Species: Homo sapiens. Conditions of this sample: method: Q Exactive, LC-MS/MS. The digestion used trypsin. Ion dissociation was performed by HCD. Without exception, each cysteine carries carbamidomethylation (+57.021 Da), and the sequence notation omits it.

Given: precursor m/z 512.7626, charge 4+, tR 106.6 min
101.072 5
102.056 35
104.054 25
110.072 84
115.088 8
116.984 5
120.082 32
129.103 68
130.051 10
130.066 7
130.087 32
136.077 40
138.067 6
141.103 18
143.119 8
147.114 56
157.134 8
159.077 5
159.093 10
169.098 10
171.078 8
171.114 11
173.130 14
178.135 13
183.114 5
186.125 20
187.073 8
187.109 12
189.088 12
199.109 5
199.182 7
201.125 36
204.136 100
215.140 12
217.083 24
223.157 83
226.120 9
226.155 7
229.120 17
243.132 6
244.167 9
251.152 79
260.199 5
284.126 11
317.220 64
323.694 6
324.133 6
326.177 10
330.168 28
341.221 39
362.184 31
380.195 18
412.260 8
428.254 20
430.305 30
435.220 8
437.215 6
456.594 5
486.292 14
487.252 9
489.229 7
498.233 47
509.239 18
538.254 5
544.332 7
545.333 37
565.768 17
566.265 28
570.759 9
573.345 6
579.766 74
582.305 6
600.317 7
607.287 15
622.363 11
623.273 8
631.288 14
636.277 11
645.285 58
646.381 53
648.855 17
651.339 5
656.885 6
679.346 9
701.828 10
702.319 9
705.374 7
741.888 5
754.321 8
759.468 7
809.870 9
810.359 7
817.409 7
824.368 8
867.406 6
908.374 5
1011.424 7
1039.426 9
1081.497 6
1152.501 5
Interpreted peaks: 102.056 is Imm-E; 104.054 is Imm-M; 110.072 is Imm-H; 129.103 is y1-H2O; 130.087 is y1-NH3; 136.077 is Imm-Y; 143.119 is int IG-CO; 147.114 is y1; 159.077 is int EG-CO; 171.114 is int IG; 186.125 is y2-H2O; 187.073 is int EG; 187.109 is y2-NH3; 189.088 is int ES-CO; 201.125 is int DI-CO; 204.136 is y2; 215.140 is int IT; 217.083 is int ES; 223.157 is a2; 229.120 is int DI; 251.152 is b2; 317.220 is y3; 323.694 is y6++; 330.168 is int ITD; 362.184 is b3-H2O; 380.195 is b3; 430.305 is y4; 489.229 is b9-H2O++; 498.233 is b9++; 509.239 is b4; 545.333 is y5; 566.265 is b5; 570.759 is b10-H2O++; 579.766 is b10++; 636.277 is b11-H2O++; 645.285 is b11++; 646.381 is y6; 648.855 is y11++; 701.828 is b12++; 741.888 is y13++; 759.468 is y7; 809.870 is b14++
Possible peptides: {"HIEEGGESRYMITDIIGK": "99%"}
PTMs: none | Formula: C88H142N24O30S | Error: +8.2 ppm | Bonds covered: 14 of 17 | Organism: Homo sapiens | Observed mass: 2047.021 Da | Order not fixed by the main ion series: H1-I2, G6-E7, S8-R9